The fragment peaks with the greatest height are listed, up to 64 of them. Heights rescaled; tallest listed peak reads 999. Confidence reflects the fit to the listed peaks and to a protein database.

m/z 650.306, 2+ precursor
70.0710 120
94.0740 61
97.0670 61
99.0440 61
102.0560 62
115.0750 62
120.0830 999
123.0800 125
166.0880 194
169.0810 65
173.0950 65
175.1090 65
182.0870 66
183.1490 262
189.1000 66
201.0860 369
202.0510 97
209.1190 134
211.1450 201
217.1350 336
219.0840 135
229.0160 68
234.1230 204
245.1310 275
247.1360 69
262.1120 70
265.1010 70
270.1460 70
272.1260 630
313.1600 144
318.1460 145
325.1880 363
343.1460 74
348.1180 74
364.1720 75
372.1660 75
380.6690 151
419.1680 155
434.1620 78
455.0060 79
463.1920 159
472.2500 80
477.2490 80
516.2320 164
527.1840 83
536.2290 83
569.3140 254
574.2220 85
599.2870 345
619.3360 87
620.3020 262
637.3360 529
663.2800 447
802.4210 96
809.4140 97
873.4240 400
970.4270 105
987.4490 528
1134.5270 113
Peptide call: AEAM(+15.99)PFPLNFF [near certain]
Modified residues: oxidation on M4 | Elemental formula: C63H86N12O16S | Theoretical neutral mass: 1298.6005 Da | Backbone bonds with an ion: 6 of 10 | Protein: Metaxin-1 (MTX1, Q13505) | Position in protein: 277-287 | Taxon: Homo sapiens | Precursor neutral mass: 1298.597 Da | Stretches of unproven order: A1-E2, M4-F6, P7-L8
Explained peaks:
70.0710 120 unassigned
94.0740 61 unassigned
97.0670 61 unassigned
99.0440 61 unassigned
102.0560 62 imm E
115.0750 62 unassigned
120.0830 999 imm F
123.0800 125 unassigned
166.0880 194 y1
169.0810 65 unassigned
173.0950 65 a2
175.1090 65 unassigned
182.0870 66 unassigned
183.1490 262 internal PL-CO
189.1000 66 unassigned
201.0860 369 b2
202.0510 97 unassigned
209.1190 134 unassigned
211.1450 201 internal PL
217.1350 336 internal PF-CO
219.0840 135 unassigned
229.0160 68 unassigned
234.1230 204 unassigned
245.1310 275 internal PF
247.1360 69 unassigned
262.1120 70 unassigned
265.1010 70 unassigned
270.1460 70 unassigned
272.1260 630 b3
313.1600 144 y2
318.1460 145 unassigned
325.1880 363 internal PLN
343.1460 74 unassigned
348.1180 74 unassigned
364.1720 75 unassigned
372.1660 75 unassigned
380.6690 151 unassigned
419.1680 155 unassigned
434.1620 78 unassigned
455.0060 79 unassigned
463.1920 159 unassigned
472.2500 80 unassigned
477.2490 80 unassigned
516.2320 164 unassigned
527.1840 83 unassigned
536.2290 83 unassigned
569.3140 254 internal PFPLN
574.2220 85 unassigned
599.2870 345 b6-CH4SO
619.3360 87 unassigned
620.3020 262 y5-NH3
637.3360 529 y5
663.2800 447 b6
802.4210 96 unassigned
809.4140 97 unassigned
873.4240 400 b8
970.4270 105 b9-NH3
987.4490 528 b9
1134.5270 113 b10

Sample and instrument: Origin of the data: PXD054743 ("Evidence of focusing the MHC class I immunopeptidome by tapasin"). Organism(s): Homo sapiens. Non-denaturing cell lysis, MHC class I immunoaffinity purification with pan-HLA class I antibody W6/32, acid elution of peptides, fractionation into 9 peptide pools per line; DDA on a SCIEX TripleTOF 5600+. The sample: strain: LCL 721.220; material: B-lymphoblast cell line; genotype: HLA-B*44:05 W147A mutant with tapasin; extract: MHC class I immunoaffinity purified peptides, acid eluted; fraction: 1. Sample preparation did not include digestion with a protease. Note that the instrument was TripleTOF 5600.